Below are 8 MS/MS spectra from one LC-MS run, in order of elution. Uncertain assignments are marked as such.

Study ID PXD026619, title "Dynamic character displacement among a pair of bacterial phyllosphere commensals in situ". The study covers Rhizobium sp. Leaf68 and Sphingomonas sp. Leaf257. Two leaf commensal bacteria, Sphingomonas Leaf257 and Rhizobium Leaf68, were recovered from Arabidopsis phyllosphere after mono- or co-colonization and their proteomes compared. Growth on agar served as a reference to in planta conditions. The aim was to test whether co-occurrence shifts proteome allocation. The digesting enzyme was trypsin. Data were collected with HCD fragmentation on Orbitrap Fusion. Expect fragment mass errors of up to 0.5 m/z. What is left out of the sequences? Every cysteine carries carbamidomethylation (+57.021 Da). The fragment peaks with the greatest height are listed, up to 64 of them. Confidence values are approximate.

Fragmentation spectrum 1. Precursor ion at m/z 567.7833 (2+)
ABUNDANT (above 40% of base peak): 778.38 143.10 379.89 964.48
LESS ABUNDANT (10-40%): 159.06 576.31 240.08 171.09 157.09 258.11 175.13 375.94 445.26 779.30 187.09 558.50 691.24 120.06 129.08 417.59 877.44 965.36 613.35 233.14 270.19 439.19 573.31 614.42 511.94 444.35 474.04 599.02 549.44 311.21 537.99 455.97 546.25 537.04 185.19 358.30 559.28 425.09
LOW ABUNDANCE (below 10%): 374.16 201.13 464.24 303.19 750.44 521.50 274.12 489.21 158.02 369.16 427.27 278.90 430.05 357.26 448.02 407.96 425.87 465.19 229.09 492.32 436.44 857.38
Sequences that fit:
1. AVSVSDMAAQR (confidence 99%)
Peak annotations: 143.10 a2, 157.09 y1-H2O, 171.09 b2, 175.13 y1, 240.08 b3-H2O, 258.11 b3, 303.19 y2, 357.26 b4, 374.16 y3, 427.27 y4-H2O, 439.19 y8++, 444.35 b5, 445.26 y4, 576.31 y5, 691.24 y6, 778.38 y7, 779.30 y7 13C, 877.44 y8, 964.48 y9, 965.36 y9 13C

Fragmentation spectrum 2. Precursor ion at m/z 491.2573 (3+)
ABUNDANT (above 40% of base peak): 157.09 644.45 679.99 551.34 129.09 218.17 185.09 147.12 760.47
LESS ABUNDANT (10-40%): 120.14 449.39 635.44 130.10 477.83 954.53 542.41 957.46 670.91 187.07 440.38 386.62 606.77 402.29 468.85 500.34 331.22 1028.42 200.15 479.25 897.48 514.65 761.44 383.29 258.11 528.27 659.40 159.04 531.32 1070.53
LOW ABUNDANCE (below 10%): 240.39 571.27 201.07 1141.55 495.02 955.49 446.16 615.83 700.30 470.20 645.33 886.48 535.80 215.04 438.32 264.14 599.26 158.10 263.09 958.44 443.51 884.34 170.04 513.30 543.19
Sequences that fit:
1. LAGEFGHTQEALAK (confidence 99%)
Peak annotations: 120.14 immonium F, 129.09 y1-H2O, 147.12 y1, 157.09 a2, 185.09 b2, 200.15 y2-H2O, 218.17 y2, 331.22 y3, 402.29 y4, 440.38 y8-H2O++, 449.39 y8++, 468.85 y9-H2O++, 477.83 y9++, 500.34 b5-H2O, 513.30 y5-H2O, 531.32 y5, 535.80 b10++, 542.41 y10-H2O++, 551.34 y10++, 571.27 b11++, 615.83 y11++, 635.44 y12-H2O++, 644.45 y12++, 659.40 y6, 670.91 y13-H2O++, 679.99 y13++, 760.47 y7, 761.44 y7 13C, 897.48 y8, 954.53 y9, 955.49 y9 13C, 1070.53 b10, 1141.55 b11

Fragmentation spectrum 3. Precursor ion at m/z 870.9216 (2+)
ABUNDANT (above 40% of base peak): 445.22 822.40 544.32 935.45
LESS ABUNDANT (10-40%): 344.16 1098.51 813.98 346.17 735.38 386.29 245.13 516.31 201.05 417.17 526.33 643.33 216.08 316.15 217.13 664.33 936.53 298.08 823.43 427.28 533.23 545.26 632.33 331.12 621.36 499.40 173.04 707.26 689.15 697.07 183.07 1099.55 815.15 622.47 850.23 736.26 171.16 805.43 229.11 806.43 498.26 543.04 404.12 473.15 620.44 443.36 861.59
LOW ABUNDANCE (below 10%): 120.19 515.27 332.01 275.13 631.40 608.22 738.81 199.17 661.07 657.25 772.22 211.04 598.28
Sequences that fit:
1. VTDEVVYLSAMEEQK (confidence 99%)
Peak annotations: 173.04 a2, 183.07 b2-H2O, 201.05 b2, 275.13 y2, 298.08 b3-H2O, 316.15 b3, 404.12 y3, 417.17 a4, 427.28 b4-H2O, 445.22 b4, 515.27 y4-H2O, 516.31 a5, 526.33 b5-H2O, 533.23 y4, 544.32 b5, 545.26 b5 13C, 643.33 b6, 664.33 y5, 735.38 y6, 736.26 y6 13C, 822.40 y7, 823.43 y7 13C, 935.45 y8, 936.53 y8 13C, 1098.51 y9, 1099.55 y9 13C

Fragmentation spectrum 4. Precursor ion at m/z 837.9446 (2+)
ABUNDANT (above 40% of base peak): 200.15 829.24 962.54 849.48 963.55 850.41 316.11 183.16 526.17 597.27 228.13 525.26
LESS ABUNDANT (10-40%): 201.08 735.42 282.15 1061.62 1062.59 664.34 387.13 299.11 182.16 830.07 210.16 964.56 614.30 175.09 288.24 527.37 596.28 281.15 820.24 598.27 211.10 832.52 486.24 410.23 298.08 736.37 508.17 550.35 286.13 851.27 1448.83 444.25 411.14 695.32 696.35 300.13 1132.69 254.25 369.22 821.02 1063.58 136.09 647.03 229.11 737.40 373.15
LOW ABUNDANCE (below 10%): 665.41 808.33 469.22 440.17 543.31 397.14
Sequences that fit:
1. QVAEDAVLNANYVLR (confidence 99%)
Peak annotations: 136.09 immonium Y, 175.09 y1, 200.15 a2, 210.16 b2-H2O, 228.13 b2, 281.15 b3-H2O, 282.15 b3-NH3, 288.24 y2, 299.11 b3, 369.22 y3-H2O, 387.13 y3, 410.23 b4-H2O, 525.26 b5-H2O, 526.17 b5-NH3, 527.37 b5-NH3 13C, 543.31 b5, 550.35 y4, 596.28 b6-H2O, 597.27 b6-NH3, 598.27 b6-NH3 13C, 614.30 b6, 664.34 y5, 665.41 y5 13C, 695.32 b7-H2O, 735.42 y6, 736.37 y6 13C, 808.33 b8-H2O, 829.24 precursor-H2O++, 849.48 y7, 850.41 y7 13C, 962.54 y8, 1061.62 y9, 1132.69 y10

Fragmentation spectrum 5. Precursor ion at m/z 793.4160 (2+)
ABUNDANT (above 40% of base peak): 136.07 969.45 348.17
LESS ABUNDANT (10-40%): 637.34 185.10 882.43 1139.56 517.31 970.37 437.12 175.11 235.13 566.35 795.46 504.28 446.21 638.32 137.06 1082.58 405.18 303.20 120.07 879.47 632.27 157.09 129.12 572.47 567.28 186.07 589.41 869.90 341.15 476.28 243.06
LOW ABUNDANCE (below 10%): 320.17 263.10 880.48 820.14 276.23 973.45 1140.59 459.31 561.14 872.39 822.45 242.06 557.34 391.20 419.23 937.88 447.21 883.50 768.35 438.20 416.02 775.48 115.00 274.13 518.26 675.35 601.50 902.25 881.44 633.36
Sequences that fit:
1. ALYVGISSYDAGLTR (confidence 99%)
Peak annotations: 136.07 immonium Y, 157.09 a2 or y1-H2O, 175.11 y1, 185.10 b2, 276.23 y2, 320.17 a3, 348.17 b3, 419.23 a4, 446.21 y4, 447.21 b4, 476.28 a5, 504.28 b5, 517.31 y5, 518.26 y5 13C, 589.41 a6, 632.27 y6, 633.36 y6 13C, 795.46 y7, 882.43 y8, 883.50 y8 13C, 969.45 y9, 970.37 y9 13C, 1082.58 y10, 1139.56 y11

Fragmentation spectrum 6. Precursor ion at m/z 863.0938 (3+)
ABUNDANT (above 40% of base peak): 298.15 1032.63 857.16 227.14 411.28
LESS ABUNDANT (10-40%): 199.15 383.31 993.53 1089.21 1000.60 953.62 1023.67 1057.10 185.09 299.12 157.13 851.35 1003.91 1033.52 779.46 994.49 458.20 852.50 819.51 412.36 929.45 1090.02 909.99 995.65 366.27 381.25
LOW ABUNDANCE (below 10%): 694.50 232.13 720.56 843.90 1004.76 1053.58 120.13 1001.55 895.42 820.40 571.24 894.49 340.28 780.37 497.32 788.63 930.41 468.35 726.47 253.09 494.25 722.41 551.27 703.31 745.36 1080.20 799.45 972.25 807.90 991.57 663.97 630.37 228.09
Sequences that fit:
1. ILAILGTSDQCIATHPSDM(+15.99)AVAMR (confidence 60%)
2. ILAILGTSDQCIATHPSDMAVAM(+15.99)R (confidence 30%)
Peak annotations for the first candidate: 157.13 y1-H2O, 199.15 a2, 227.14 b2, 298.15 b3, 383.31 a4, 411.28 b4, 412.36 b4 13C, 458.20 y4-H2O, 497.32 y9++, 694.50 y6, 720.56 b14-H2O++ or y20-H2O+++, 726.47 y20+++, 779.46 y14-H2O++, 788.63 y14++, 857.16 precursor-H2O+++, 909.99 y16++, 953.62 y17++, 993.53 y9, 1003.91 y18++, 1032.63 y19++, 1089.21 y20++

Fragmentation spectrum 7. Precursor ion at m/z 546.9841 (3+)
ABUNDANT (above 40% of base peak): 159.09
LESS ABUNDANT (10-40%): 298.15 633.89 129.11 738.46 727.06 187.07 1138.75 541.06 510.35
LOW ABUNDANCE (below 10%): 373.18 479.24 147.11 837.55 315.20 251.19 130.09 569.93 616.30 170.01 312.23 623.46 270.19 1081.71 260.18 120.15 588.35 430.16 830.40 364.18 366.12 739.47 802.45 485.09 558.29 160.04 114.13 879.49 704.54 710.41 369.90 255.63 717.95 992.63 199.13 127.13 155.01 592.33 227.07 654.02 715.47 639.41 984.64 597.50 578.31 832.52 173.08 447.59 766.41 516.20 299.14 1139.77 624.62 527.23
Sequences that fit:
1. SVWKGPFVDLHLLK (confidence 99%)
Peak annotations: 120.15 immonium F, 129.11 y1-H2O, 147.11 y1, 159.09 immonium W, 187.07 b2, 251.19 b4++, 255.63 y4++, 260.18 y2, 312.23 y5++, 373.18 b3, 479.24 y12-H2O+++ or y12-NH3+++, 510.35 y4, 558.29 b5, 569.93 y10++, 623.46 y5, 624.62 y5 13C, 633.89 y11++ or b11++, 727.06 y12++, 738.46 y6, 739.47 y6 13C, 802.45 b7, 837.55 y7, 984.64 y8, 1081.71 y9, 1138.75 y10, 1139.77 y10 13C

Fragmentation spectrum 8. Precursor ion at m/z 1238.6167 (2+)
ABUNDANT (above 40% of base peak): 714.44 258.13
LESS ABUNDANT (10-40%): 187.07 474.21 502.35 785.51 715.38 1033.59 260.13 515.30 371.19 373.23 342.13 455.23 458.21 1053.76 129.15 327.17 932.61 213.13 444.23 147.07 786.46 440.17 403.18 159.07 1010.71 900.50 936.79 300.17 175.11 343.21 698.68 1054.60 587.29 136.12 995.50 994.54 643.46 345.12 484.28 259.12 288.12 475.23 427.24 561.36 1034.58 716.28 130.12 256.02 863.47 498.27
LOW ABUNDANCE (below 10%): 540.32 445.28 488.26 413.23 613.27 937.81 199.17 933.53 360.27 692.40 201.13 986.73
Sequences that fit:
1. DAALSFSGNMAALGHTFAPDEILK (confidence 99%)
Peak annotations: 129.15 y1-H2O, 147.07 y1, 159.07 a2, 187.07 b2, 258.13 b3, 260.13 y2, 371.19 b4, 373.23 y3, 440.17 b5-H2O, 458.21 b5, 484.28 y4-H2O, 502.35 y4, 587.29 b6-H2O, 692.40 b7, 714.44 y6, 715.38 y6 13C, 785.51 y7, 786.46 y7 13C, 863.47 b9, 932.61 y8, 933.53 y8 13C, 994.54 b10, 1033.59 y9, 1034.58 y9 13C, 1053.76 y20++